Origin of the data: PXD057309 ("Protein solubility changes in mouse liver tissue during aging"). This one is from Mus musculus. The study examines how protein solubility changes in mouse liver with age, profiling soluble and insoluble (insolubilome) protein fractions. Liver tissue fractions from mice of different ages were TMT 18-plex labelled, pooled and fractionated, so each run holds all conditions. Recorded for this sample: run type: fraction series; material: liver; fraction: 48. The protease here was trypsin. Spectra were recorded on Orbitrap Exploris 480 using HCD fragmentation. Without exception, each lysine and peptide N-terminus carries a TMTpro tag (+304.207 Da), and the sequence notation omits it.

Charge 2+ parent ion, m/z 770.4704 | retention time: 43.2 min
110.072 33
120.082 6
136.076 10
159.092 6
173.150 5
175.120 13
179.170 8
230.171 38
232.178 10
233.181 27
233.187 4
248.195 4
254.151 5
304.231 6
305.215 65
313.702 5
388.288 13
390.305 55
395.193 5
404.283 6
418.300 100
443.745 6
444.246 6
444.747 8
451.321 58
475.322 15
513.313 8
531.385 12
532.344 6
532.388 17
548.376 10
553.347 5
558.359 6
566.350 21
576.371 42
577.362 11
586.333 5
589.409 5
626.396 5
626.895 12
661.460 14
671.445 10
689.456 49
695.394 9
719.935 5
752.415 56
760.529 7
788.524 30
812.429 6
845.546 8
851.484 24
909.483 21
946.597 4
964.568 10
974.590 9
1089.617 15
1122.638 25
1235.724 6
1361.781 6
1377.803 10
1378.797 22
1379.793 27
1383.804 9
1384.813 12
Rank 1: IGTLVGEDK
Confidence: 99%
Molecular formula: C56[13C]14H120N12[15N]4O21 | Calculated monoisotopic mass: 1538.9165 Da | Mass error: +6.3 ppm | Cleavages seen: 8 of 8 | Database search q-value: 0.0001 | Taxon: Mus musculus | Precursor neutral mass: 1538.926 Da
Ion assignments:
110.072 33 none
120.082 6 none
136.076 10 none
159.092 6 none
173.150 5 none
175.120 13 none
179.170 8 none
230.171 38 none
232.178 10 none
233.181 27 none
233.187 4 none
248.195 4 none
254.151 5 none
304.231 6 none
305.215 65 cleaved tag
313.702 5 none
388.288 13 none
390.305 55 a1
395.193 5 none
404.283 6 none
418.300 100 b1
443.745 6 none
444.246 6 none
444.747 8 none
451.321 58 y1
475.322 15 b2
513.313 8 none
531.385 12 none
532.344 6 none
532.388 17 none
548.376 10 a3
553.347 5 none
558.359 6 b3-H2O
566.350 21 y2
576.371 42 b3
577.362 11 none
586.333 5 none
589.409 5 none
626.396 5 none
626.895 12 none
661.460 14 a4
671.445 10 b4-H2O
689.456 49 b4
695.394 9 y3
719.935 5 none
752.415 56 y4
760.529 7 a5
788.524 30 b5
812.429 6 none
845.546 8 b6
851.484 24 y5
909.483 21 none
946.597 4 a7
964.568 10 y6
974.590 9 b7
1089.617 15 b8
1122.638 25 y8
1235.724 6 none
1361.781 6 none
1377.803 10 none
1378.797 22 none
1379.793 27 none
1383.804 9 none
1384.813 12 none